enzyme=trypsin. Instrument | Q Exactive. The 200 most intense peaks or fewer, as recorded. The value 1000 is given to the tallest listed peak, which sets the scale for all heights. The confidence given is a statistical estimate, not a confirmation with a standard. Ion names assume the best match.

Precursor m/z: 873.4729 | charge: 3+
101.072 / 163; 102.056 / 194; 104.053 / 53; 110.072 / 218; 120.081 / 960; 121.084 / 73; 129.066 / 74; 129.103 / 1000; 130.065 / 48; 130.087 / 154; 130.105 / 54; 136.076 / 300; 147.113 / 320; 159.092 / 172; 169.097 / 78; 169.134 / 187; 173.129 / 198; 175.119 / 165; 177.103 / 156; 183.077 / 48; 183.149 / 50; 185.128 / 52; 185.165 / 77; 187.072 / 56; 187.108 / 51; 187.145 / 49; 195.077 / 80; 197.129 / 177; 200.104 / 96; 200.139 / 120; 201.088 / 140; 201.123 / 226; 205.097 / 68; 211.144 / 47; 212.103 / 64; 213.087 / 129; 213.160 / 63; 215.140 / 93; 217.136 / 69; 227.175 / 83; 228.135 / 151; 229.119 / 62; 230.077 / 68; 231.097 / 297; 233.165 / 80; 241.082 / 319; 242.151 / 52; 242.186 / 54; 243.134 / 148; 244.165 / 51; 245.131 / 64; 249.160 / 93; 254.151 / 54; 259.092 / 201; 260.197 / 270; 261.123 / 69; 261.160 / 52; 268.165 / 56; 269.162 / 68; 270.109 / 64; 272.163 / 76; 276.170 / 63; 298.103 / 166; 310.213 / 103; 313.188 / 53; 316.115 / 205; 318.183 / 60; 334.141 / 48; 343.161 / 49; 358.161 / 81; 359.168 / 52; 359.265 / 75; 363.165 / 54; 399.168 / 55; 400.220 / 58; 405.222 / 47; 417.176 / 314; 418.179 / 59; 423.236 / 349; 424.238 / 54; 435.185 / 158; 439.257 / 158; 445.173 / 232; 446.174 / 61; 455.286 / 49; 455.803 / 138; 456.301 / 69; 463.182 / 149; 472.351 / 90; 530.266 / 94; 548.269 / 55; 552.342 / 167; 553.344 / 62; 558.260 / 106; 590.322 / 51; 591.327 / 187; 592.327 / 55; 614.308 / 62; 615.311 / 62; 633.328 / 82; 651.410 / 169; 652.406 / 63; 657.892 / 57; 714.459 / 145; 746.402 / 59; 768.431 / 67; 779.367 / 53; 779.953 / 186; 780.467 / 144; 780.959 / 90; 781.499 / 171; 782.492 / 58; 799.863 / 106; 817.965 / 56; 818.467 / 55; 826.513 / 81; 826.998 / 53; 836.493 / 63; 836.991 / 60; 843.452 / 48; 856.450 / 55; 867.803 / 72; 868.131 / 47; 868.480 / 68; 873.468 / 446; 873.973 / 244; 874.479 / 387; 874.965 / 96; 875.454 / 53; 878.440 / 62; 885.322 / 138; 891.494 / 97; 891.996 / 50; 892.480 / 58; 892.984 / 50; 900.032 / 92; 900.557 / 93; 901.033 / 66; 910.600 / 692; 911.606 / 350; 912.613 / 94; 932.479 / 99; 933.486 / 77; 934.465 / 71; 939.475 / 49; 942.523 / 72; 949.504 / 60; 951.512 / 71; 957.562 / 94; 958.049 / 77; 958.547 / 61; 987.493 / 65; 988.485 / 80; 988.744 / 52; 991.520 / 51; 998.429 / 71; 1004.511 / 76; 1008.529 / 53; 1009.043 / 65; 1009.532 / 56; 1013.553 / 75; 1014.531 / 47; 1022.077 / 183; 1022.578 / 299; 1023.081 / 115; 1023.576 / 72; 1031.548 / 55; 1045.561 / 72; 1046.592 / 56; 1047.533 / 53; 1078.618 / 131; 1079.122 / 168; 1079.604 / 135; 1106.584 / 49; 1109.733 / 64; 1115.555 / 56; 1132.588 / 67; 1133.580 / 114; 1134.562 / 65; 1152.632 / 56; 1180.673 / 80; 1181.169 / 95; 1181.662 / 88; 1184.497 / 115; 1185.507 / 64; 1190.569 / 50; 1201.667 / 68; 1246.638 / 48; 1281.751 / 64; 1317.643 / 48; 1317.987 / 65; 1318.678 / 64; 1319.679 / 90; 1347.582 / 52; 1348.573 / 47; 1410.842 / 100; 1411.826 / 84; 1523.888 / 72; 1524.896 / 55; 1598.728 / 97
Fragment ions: 102.056 a1; 120.081 immonium F; 121.084 immonium F M+1; 129.103 y1-H2O; 130.087 y1-NH3; 130.105 y1-H2O M+1; 147.113 y1; 231.097 a2; 241.082 b2-H2O; 242.186 y2-H2O; 259.092 b2; 260.197 y2; 298.103 b3-H2O; 310.213 internal PVL; 316.115 b3; 318.183 internal GFI; 334.141 internal EGF; 358.161 internal IED; 359.265 y3; 435.185 a4; 439.257 internal PVLE; 445.173 b4-H2O; 446.174 b4-H2O M+1; 455.286 internal VLEL; 455.803 y8²⁺; 456.301 y8²⁺ M+1; 463.182 b4; 472.351 y4; 552.342 internal PVLEL; 553.344 internal PVLEL M+1; 558.260 b5-H2O; 651.410 internal PVLELV; 826.513 y15²⁺; 867.803 precursor-NH3³⁺; 868.131 precursor-NH3³⁺ M+1; 873.468 precursor³⁺; 900.032 y16²⁺; 910.600 y8; 911.606 y8 M+1; 912.613 y8 M+2; 957.562 y17²⁺; 1013.553 y18-NH3²⁺; 1022.077 y18²⁺; 1022.578 y18²⁺ M+1; 1023.081 y18²⁺ M+2; 1023.576 y18²⁺ M+3; 1078.618 y19²⁺; 1079.122 y19²⁺ M+1; 1109.733 y10; 1180.673 y21²⁺; 1181.169 y21²⁺ M+1; 1181.662 y21²⁺ M+2; 1190.569 b10-H2O; 1410.842 y13; 1523.888 y14; 1524.896 y14 M+1
Call: EEGFIEDFKIEGDAKPVLELVLK (almost certain, 99%)
Molecular formula: C121H192N26O38 | Precursor mass error: +3.0 ppm | Bond coverage: 15 of 22 | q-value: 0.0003 | Residues whose order the peaks leave open: E11-D13, A14-K15, P16-E19